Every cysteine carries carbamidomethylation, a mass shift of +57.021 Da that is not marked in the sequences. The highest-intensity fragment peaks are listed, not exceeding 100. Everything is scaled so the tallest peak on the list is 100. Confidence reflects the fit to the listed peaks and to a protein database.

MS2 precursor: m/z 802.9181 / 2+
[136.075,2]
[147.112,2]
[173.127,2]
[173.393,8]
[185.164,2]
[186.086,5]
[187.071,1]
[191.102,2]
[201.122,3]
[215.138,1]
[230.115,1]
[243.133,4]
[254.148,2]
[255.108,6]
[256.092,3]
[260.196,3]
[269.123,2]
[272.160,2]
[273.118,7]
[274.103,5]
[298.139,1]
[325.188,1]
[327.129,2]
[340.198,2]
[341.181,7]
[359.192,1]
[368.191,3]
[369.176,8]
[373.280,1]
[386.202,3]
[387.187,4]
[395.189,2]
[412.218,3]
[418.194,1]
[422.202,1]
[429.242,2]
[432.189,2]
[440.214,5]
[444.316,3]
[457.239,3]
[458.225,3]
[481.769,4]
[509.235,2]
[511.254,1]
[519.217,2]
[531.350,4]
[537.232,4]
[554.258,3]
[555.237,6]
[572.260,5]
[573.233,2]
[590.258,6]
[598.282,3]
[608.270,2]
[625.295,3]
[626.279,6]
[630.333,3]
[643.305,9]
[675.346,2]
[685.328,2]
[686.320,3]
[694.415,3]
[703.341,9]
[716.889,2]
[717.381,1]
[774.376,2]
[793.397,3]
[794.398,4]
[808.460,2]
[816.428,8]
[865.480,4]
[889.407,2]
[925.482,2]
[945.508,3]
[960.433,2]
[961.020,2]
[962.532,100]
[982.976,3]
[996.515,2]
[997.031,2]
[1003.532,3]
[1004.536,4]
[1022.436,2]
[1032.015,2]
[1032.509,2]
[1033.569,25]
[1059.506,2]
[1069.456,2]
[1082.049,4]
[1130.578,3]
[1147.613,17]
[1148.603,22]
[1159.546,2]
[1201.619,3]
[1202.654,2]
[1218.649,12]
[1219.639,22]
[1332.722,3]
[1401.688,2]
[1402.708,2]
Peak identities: 147.112 [y1]; 260.196 [y2]; 373.280 [y3]; 444.316 [y4]; 531.350 [y5]; 694.415 [y6]; 808.460 [y7]; 865.480 [y8]; 962.532 [y9]; 481.769 [y9^2]; 1033.569 [y10]; 1147.613 [y11]; 1218.649 [y12]; 187.071 [b2]; 274.103 [b3]; 387.187 [b4]; 458.225 [b5]; 572.260 [b6]; 643.305 [b7]; 945.508 [y9-17]; 1130.578 [y11-17]; 1201.619 [y12-17]; 256.092 [b3-18]; 369.176 [b4-18]; 440.214 [b5-18]; 554.258 [b6-18]; 555.237 [b6-17]; 625.295 [b7-18]; 626.279 [b7-17]; 359.192 [a4]; 794.398 [precursor-17^2]; 173.127 [internal SL-28]; 186.086 [internal AN]; 201.122 [internal SL]; 254.148 [internal SLA-18]; 269.123 [internal PGN]; 272.160 [internal SLA]; 386.202 [internal SLAN]; 432.189 [internal PGNY]; 519.217 [internal PGNYS]; 590.258 [internal PGNYSA]; 136.075 [imm Y]
Possible sequences:
* AN(+0.98)SLANAPGNYSAIIK	0.35
* ANSLAN(+0.98)APGNYSAIIK	0.15
Too few site-determining ions to place the modification firmly.
Precursor neutral mass: 1603.822 Da

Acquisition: The sample under study is from Ferrimicrobium acidiphilum DSM 19497. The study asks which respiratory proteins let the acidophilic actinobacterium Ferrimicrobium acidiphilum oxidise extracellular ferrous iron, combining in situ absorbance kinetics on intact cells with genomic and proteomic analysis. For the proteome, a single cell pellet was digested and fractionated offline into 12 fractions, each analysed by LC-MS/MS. Sample details: run type: fraction series; strain: DSM 19497; material: cells; fraction: basic reverse phase fraction 09. The digestion used trypsin. Instrument: Orbitrap Fusion, HCD.